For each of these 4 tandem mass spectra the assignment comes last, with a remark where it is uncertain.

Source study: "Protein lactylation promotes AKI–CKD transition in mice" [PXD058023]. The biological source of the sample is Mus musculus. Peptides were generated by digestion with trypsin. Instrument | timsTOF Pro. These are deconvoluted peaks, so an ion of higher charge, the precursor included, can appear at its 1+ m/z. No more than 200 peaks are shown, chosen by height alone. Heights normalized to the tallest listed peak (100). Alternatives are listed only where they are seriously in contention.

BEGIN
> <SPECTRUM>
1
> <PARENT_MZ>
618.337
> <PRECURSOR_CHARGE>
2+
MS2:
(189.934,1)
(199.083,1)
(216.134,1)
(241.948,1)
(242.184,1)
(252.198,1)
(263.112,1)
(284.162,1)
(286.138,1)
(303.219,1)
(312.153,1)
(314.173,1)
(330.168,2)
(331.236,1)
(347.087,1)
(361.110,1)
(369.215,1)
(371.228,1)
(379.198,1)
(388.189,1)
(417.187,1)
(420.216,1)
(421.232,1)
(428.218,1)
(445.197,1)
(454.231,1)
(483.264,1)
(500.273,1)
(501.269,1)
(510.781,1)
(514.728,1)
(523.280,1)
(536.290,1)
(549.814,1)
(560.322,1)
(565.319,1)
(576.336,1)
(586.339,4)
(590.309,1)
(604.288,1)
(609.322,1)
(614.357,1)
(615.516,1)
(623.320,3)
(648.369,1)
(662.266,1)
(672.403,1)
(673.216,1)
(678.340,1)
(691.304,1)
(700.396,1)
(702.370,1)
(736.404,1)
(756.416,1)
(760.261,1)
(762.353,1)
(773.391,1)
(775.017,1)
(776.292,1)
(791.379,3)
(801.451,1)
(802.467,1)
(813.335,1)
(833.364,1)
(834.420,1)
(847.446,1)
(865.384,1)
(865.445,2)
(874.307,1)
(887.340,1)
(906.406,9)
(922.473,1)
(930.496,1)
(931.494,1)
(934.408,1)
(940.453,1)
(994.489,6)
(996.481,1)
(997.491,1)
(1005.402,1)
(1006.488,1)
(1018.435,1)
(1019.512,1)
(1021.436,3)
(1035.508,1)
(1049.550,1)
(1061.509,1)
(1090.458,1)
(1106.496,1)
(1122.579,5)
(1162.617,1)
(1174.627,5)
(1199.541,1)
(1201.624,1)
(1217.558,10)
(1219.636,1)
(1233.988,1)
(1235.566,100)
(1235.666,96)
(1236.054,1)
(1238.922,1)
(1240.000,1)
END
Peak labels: 242.184 [b2+], 371.228 [b3+], 500.273 [b4+], 536.290 [y3+], 586.339 [precursor-CH4SO++], 623.320 [y4+], 672.403 [y5-CH4SO+], 700.396 [b6+], 736.404 [y5+], 801.451 [y6-CH4SO+], 865.445 [y6+], 930.496 [y7-CH4SO+], 994.489 [y7+], 1122.579 [y8+], 1235.666 [precursor+]
Call: LKEEISK(+86.04)M(+15.99)R, 0.35; or something unlisted, 0.65

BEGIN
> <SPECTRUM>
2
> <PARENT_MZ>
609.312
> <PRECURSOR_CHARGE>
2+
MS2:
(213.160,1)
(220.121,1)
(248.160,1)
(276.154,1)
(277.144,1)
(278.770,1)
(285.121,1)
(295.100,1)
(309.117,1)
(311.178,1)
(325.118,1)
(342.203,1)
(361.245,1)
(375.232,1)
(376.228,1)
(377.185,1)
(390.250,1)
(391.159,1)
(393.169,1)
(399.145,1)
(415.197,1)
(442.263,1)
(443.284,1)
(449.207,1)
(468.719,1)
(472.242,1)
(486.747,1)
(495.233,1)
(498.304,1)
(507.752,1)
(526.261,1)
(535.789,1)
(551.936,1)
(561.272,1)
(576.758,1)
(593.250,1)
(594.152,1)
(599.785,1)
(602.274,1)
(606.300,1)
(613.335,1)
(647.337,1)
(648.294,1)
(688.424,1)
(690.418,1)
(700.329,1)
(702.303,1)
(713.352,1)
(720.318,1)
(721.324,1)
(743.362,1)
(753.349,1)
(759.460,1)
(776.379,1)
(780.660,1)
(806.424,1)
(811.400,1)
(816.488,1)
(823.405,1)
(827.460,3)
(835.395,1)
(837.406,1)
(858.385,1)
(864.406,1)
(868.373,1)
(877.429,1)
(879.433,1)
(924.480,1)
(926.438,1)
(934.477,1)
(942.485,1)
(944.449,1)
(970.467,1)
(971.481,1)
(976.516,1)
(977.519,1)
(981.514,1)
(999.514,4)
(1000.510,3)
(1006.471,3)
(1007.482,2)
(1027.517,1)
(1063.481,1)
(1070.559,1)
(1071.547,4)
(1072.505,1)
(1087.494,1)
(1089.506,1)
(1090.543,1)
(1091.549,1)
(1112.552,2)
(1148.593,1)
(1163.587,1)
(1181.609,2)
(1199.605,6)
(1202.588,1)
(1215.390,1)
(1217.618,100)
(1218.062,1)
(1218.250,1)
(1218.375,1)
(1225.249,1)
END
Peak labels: 248.160 [y2+], 361.245 [y3+], 391.159 [b4+], 498.304 [y4+], 613.335 [y5+], 702.303 [b6-H2O+], 720.318 [b6+], 827.460 [y6+], 924.480 [y7-H2O+], 942.485 [y7+], 970.467 [b8+], 981.514 [y8-H2O+], 999.514 [y8+], 1000.510 [y8+ M+1], 1070.559 [y9+], 1217.618 [precursor+]
Call: FAGDK(+86.04)DHLTK, 0.40; or something unlisted, 0.60

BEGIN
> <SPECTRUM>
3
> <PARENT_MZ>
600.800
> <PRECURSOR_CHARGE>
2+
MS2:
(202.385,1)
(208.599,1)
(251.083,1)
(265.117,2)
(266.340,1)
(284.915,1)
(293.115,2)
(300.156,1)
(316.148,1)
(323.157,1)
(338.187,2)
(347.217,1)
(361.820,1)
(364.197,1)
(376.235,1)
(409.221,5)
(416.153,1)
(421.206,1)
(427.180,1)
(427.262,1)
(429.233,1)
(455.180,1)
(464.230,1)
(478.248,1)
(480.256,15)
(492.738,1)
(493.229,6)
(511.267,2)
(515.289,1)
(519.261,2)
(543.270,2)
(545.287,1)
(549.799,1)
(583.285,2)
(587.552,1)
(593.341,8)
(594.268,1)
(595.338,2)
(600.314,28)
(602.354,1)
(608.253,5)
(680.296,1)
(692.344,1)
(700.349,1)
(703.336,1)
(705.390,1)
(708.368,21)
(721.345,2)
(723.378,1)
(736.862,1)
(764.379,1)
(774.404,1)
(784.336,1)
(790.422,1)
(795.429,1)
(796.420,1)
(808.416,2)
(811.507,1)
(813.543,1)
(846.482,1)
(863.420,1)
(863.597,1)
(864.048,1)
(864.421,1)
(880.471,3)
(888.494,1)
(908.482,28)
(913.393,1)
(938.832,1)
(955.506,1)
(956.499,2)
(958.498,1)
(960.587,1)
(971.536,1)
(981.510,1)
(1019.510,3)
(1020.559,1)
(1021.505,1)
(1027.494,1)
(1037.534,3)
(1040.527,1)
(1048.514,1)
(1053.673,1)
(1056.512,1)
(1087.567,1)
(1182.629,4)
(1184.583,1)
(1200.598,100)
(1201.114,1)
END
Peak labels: 265.117 [a2+], 293.115 [b2+], 300.156 [DIA internal], 316.148 [K(+72.02)D internal], 338.187 [y2+], 409.221 [y3+], 429.233 [K(+72.02)DI internal], 480.256 [y4+], 493.229 [b3+], 519.261 [y8++], 593.341 [y5+], 608.253 [b4+], 703.336 [b5-H2O+], 708.368 [y6+], 721.345 [b5+], 863.420 [b7+], 908.482 [y7+], 1019.510 [y8-H2O+], 1037.534 [y8+], 1200.598 [precursor+]
Call: YEK(+72.02)DIAAYR, 0.90
Elemental formula: C54H81N13O18; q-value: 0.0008

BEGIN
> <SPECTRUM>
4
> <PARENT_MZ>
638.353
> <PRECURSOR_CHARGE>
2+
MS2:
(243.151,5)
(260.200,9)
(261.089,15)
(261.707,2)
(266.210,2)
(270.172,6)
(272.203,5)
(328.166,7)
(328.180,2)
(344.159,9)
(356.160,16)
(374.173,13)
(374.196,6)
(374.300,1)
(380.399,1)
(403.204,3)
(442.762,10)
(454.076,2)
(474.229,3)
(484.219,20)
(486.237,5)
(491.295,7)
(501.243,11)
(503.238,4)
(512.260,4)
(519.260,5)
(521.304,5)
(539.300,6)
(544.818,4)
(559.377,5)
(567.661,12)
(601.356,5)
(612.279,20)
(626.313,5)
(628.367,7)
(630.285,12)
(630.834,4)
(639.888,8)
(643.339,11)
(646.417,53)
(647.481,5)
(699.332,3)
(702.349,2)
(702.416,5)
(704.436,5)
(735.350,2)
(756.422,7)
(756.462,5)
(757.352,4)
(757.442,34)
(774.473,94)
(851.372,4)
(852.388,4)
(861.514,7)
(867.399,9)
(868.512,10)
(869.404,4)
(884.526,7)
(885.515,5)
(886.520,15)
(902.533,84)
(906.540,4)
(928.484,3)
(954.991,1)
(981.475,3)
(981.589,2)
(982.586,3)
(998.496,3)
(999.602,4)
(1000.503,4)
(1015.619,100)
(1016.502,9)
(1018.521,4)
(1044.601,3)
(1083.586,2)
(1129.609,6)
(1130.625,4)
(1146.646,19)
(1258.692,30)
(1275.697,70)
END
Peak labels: 260.200 [y2+], 261.089 [b2+], 344.159 [QQS internal], 356.160 [b3-H2O+], 374.173 [b3+], 442.762 [y7-H2O++], 484.219 [b4-H2O+], 559.377 [y4+], 612.279 [b5-H2O+], 630.285 [b5+], 646.417 [y5+], 756.462 [y6-H2O+], 757.442 [y6-NH3+], 774.473 [y6+], 884.526 [y7-H2O+], 885.515 [y7-NH3+], 902.533 [y7+], 998.496 [b8-H2O+], 1015.619 [y8+], 1016.502 [b8+], 1129.609 [b9+], 1146.646 [y9+], 1275.697 [precursor+]
Call: EMLQQSK(+58.01)ILK, 0.75; or something unlisted, 0.25